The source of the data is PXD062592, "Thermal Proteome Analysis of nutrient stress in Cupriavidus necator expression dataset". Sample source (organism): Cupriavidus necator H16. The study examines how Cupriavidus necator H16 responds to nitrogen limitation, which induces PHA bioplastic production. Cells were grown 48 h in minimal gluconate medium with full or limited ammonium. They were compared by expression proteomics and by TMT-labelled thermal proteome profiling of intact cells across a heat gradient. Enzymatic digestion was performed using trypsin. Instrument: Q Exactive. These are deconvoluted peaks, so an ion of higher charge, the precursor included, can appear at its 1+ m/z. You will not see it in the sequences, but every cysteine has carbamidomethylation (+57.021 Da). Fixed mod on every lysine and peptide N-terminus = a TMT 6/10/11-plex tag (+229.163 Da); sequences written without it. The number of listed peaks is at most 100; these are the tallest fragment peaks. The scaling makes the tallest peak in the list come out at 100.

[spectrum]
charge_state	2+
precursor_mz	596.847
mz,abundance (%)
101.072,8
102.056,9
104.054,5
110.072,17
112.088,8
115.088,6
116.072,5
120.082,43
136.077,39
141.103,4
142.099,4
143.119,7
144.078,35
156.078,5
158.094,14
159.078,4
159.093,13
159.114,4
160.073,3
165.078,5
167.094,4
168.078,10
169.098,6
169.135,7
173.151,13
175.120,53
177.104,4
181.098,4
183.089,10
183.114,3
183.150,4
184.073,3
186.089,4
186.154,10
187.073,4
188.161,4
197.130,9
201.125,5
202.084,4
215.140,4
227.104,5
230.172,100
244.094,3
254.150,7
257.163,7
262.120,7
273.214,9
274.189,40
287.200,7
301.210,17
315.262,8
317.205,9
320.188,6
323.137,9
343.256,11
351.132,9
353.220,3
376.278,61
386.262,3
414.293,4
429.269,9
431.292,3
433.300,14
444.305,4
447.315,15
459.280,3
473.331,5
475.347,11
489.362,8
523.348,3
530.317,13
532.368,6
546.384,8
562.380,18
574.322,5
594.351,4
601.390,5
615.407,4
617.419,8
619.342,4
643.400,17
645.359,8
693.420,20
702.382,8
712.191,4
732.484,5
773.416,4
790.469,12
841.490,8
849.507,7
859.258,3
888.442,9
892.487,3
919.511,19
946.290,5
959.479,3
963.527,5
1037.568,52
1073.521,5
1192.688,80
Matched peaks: 175.120 y1; 274.189 y2; 892.487 y7; 301.210 b1; 429.269 b2; 530.317 b3; 643.400 b4; 790.469 b5; 919.511 b6; 158.094 y1-NH3; 257.163 y2-NH3; 273.214 a1; 615.407 a4; 101.072 immonium Q; 102.056 immonium E; 112.088 immonium R-NH3; 120.082 immonium F; 230.172 intact tag
Potential peptides:
- AQTLFEVR (0.99)
Formula: C51[13C]4H90N13[15N]O15; Explained intensity: 33%; Backbone bonds with an ion: 7 of 7; Protein: RES domain-containing protein (H16_A1406, Q0KBT0); Location: 127-134; Taxon: Cupriavidus necator; Stretches of unproven order: none